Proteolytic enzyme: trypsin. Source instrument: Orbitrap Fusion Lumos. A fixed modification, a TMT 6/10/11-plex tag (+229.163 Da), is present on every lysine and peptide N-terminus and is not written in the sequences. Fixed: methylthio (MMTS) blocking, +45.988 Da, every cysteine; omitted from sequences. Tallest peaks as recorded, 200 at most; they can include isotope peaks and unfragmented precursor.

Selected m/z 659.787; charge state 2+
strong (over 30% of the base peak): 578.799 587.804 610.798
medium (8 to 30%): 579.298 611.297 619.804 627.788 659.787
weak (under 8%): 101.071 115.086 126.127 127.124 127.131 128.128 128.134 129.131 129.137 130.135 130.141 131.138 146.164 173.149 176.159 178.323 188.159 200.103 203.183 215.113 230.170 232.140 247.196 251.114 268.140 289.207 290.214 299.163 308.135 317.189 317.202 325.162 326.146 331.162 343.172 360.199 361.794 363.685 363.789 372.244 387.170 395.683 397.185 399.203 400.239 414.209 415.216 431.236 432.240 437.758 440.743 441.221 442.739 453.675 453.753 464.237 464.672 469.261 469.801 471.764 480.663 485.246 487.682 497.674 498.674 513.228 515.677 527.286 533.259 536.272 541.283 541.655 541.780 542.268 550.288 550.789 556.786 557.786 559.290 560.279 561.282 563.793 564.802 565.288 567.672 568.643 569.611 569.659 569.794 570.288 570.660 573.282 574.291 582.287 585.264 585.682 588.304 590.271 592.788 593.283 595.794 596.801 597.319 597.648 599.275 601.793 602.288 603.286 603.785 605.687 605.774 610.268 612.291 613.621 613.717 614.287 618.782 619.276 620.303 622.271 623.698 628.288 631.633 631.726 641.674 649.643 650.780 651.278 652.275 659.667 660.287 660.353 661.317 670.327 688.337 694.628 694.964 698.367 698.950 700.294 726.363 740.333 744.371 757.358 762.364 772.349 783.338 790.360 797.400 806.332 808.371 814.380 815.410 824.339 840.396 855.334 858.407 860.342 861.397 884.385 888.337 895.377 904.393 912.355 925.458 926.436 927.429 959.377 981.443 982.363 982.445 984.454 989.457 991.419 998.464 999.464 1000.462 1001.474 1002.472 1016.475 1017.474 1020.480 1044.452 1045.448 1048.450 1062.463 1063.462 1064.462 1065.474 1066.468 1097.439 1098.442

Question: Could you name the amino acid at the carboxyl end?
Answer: G (glycine).

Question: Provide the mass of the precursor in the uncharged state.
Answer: (m/z − 1.00728) × 2 = 1317.559 Da.

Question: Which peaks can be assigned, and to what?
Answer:
- 232.140: y2 +RG
- 360.199: y3 +Q
- 431.236: y4 +A
- 560.279: y5 +E
- 688.337: y6 +Q
- 855.334: y7 +S(ph)
- 317.202: b1 +S
- 464.237: b2 +M(ox)
- 888.337: b5 +S(ph)QE
- 959.377: b6 +A
- 622.271: b8++ +QR
- 215.113: y2-NH3
- 343.172: y3-NH3
- 414.209: y4-NH3
- 542.268: y5-H2O
- 670.327: y6-H2O
- 757.358: y7-H3PO4
- 904.393: y8-H3PO4
- 400.239: b2-CH4SO
- 533.259: b3-H3PO4
- 790.360: b5-H3PO4
- 824.339: b5-CH4SO
- 861.397: b6-H3PO4
- 895.377: b6-CH4SO
- 989.457: b7-H3PO4
- 573.282: b8-H3PO4++
- 289.207: a1
- 860.342: a5
- 610.798: prec-H3PO4++
- 627.788: prec-CH4SO++
- 650.780: prec-H2O++
- 659.787: prec++
- 485.246: internal EAQR
- 101.071: Q immonium
- 230.170: whole tag
- 126.127: tag reporter
- 127.124: tag reporter
- 127.131: tag reporter
- 128.128: tag reporter
- 128.134: tag reporter
- 129.131: tag reporter
- 129.137: tag reporter
- 130.135: tag reporter
- 130.141: tag reporter
- 131.138: tag reporter
- 432.240: y4 M+1
- 561.282: y5 M+1
- 611.297: prec-H3PO4++ M+1
- 628.288: prec-CH4SO++ M+1
- 651.278: prec-H2O++ M+1
- 660.287: prec++ M+1

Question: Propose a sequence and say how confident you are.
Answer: SM(ox)S(ph)QEAQRG (95%)

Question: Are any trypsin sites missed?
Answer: 1 missed, following R8.